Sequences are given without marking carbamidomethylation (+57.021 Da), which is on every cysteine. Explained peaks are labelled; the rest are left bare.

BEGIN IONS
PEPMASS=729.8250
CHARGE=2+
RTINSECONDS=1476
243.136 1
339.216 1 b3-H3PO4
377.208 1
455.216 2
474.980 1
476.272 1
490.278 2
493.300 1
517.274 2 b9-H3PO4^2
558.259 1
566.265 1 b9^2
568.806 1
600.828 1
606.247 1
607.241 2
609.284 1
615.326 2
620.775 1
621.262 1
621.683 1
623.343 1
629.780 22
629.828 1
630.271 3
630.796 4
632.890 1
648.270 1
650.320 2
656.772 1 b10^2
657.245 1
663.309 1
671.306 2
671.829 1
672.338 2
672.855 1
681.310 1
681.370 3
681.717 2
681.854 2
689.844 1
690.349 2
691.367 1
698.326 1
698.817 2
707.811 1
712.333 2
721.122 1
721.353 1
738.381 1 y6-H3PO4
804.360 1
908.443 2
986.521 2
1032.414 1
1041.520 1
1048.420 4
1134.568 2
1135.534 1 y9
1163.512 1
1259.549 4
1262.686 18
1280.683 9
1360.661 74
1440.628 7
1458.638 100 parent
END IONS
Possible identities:
1) RS(ph)LSVEHLET(ph)K (prob. 0.55)
2) RS(ph)LS(ph)VEHLETK (prob. 0.25)
3) RSLS(ph)VEHLET(ph)K (prob. 0.05)
Too few site-determining ions to place the modification firmly.
Protein match: Tyrosine-protein phosphatase non-receptor type 3 (PTPN3, P26045)
Residues: 356-366
Organism: Homo sapiens
Precursor neutral mass: 1457.635 Da

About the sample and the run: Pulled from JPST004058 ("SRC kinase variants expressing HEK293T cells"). Biological source: Homo sapiens. The sample: strain: HEK293T; material: cell lysate; extract: TiO2 phosphopeptide enrichment; genotype: GFP only (control). Peptides were generated by digestion with trypsin.